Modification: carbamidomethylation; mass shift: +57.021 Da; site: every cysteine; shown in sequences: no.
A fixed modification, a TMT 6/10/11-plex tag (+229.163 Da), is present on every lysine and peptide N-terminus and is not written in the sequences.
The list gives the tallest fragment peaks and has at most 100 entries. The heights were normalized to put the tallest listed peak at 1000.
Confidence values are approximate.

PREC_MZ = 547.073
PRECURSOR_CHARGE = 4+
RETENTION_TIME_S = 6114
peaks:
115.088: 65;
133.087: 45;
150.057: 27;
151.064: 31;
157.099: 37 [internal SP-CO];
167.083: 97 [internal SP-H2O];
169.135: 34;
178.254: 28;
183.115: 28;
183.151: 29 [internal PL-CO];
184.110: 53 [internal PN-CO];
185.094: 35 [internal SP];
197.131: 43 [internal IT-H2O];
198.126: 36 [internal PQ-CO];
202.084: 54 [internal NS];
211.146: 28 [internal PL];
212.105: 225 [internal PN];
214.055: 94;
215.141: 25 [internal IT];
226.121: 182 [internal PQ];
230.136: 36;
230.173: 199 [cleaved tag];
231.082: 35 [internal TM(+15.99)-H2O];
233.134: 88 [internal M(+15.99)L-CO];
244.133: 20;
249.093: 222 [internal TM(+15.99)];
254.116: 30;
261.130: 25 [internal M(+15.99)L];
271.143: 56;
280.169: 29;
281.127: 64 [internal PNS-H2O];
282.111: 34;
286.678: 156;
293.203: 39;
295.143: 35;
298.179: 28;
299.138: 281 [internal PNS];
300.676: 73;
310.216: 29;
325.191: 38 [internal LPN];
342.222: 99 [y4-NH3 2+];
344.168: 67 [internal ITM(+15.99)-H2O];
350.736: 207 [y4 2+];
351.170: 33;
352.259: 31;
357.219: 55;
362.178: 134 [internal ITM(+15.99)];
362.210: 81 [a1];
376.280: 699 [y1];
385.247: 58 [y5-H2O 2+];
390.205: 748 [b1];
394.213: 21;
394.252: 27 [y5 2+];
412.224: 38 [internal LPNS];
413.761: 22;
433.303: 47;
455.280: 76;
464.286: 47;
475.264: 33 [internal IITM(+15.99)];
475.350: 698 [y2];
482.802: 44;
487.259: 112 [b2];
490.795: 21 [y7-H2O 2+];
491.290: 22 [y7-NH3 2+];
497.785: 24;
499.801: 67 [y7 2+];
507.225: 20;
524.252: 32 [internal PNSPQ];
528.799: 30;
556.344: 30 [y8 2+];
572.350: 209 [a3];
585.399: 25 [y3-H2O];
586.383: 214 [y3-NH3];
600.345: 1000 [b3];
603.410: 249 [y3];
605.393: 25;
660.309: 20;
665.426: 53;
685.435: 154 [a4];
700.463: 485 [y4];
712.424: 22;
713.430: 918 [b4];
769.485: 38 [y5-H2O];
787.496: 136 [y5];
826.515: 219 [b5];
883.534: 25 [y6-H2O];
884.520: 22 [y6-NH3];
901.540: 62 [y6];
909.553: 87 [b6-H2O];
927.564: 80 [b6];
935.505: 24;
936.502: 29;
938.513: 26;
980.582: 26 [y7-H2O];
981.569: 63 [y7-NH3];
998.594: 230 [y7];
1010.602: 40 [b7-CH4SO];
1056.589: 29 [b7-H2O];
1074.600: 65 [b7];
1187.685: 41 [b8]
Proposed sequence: CPLIITM(+15.99)LPNSPQVK (99%)
Modified residues: oxidation on M7; Formula: C92[13C]8H171N21[15N]2O26S2; Explained intensity: 86%; Taxon: Desulfitobacterium hafniense; Neutral mass: 2184.263 Da

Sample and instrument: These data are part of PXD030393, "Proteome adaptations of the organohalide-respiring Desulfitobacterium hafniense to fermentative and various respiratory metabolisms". Species sampled: Desulfitobacterium hafniense DCB-2. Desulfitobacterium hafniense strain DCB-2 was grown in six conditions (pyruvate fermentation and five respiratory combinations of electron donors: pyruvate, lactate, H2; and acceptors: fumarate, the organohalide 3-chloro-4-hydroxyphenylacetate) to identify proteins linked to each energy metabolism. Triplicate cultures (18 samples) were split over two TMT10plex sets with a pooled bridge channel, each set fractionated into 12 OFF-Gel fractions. Experimental condition: strain: DCB-2; material: cells; extract: OFF-Gel peptide fraction; fraction: 12. The enzyme used for digestion was trypsin. Tandem mass spectra were obtained on Orbitrap Fusion Lumos by means of HCD fragmentation.